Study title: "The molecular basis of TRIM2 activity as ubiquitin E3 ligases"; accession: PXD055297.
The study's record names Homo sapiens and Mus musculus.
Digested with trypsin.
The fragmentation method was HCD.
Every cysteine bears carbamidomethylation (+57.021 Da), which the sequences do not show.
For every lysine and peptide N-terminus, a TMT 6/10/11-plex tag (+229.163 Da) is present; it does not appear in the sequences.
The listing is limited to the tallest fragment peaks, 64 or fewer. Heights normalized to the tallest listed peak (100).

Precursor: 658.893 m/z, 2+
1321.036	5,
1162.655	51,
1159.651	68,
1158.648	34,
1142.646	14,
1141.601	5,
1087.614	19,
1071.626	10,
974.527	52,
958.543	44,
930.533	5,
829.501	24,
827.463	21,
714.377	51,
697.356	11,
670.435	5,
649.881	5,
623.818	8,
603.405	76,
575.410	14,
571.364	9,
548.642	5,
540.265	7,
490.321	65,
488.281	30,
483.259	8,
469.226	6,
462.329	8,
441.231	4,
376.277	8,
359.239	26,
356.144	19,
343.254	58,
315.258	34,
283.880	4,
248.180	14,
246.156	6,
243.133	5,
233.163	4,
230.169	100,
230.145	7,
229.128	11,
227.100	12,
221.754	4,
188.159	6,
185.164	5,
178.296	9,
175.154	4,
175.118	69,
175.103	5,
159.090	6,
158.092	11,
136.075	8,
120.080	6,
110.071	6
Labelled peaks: 175.118: y1 +R; 246.156: y2 +A; 359.239: y3 +L; 488.281: y4 +E; 714.377: y6 +PE; 827.463: y7 +L; 974.527: y8 +F; 343.254: b1 +L; 490.321: b2 +F; 603.405: b3 +L; 829.501: b5 +PE; 958.543: b6 +E; 1071.626: b7 +L; 158.092: y1-17; 229.128: y2-17; 697.356: y6-17; 315.258: a1; 462.329: a2; 575.410: a3; 649.881: precursor-18(2+); 227.100: internal PE; 243.133: internal EL; 356.144: internal PEE; 469.226: internal LPEE; 540.265: internal PEELA; 120.080: imm. F; 230.169: whole tag
Sequences that fit: {"LFLPEELAR": "very strong, 99%"}
Molecular formula: C59[13C]4H102N13[15N]O16 | Calculated monoisotopic mass: 1315.7703 Da | Matched intensity: 70% | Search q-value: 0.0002 | Protein match: Neuferricin (Cyb5d2, Q5SSH8) | Protein positions: 37-45 | Taxon: Mus musculus